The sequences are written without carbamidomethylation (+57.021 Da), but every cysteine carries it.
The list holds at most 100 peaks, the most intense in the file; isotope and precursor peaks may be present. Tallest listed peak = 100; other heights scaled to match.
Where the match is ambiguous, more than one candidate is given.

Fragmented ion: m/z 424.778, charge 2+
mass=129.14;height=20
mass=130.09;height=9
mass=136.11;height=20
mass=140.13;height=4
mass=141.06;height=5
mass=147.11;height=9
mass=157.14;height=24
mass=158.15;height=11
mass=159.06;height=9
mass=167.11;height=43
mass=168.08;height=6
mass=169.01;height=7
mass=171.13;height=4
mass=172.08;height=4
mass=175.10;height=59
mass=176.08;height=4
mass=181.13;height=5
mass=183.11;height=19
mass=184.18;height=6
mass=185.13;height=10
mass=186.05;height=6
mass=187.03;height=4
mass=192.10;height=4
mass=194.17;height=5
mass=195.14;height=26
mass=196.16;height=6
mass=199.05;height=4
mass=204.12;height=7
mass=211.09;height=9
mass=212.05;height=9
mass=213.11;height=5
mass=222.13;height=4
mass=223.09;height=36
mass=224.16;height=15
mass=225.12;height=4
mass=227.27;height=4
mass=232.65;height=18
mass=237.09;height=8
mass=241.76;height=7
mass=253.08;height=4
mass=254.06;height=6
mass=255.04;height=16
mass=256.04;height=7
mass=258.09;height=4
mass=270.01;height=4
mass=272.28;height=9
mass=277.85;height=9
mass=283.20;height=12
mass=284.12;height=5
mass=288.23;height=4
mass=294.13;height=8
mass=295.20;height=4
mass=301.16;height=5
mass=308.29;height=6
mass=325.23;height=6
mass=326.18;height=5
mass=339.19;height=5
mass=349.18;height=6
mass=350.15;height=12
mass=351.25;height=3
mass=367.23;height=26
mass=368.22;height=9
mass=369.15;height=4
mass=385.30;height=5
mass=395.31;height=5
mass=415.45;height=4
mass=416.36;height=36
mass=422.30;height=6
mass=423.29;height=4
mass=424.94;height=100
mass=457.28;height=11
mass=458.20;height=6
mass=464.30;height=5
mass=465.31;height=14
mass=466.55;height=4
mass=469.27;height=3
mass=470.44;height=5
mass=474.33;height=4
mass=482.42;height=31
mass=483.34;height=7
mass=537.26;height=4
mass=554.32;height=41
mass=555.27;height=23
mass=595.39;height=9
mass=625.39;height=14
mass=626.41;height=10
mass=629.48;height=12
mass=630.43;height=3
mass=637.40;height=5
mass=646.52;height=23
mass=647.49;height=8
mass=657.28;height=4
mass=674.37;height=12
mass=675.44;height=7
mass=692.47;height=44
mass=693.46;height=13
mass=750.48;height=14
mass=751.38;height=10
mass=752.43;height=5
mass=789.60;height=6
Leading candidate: RPLPPLR
Probability correct: 0.99
Modified residues: none
Calculated monoisotopic mass: 847.5392 Da
Share of listed intensity explained: 29%
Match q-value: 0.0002
Assignments: 129.14 -> a1; 157.14 -> y1-18; 175.10 -> y1; 232.65 -> b4^2; 237.09 -> b2-17; 241.76 -> y4^2; 254.06 -> b2; 288.23 -> y2; 339.19 -> a3; 349.18 -> b3-18; 350.15 -> b3-17; 351.25 -> b3-17 13C; 367.23 -> b3; 385.30 -> y3; 464.30 -> b4; 465.31 -> y4-17; 482.42 -> y4; 483.34 -> y4 13C; 595.39 -> y5; 674.37 -> b6; 692.47 -> y6; 693.46 -> y6 13C

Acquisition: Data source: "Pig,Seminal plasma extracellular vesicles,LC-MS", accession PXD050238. The material is from Sus scrofa domesticus. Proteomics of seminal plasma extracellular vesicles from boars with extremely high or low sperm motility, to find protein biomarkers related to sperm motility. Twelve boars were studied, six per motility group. Cleaved with trypsin. The peptide ions were fragmented by HCD; the mass spectrometer was Orbitrap Fusion. Low-resolution MS/MS; allow 0.5 m/z on fragment masses.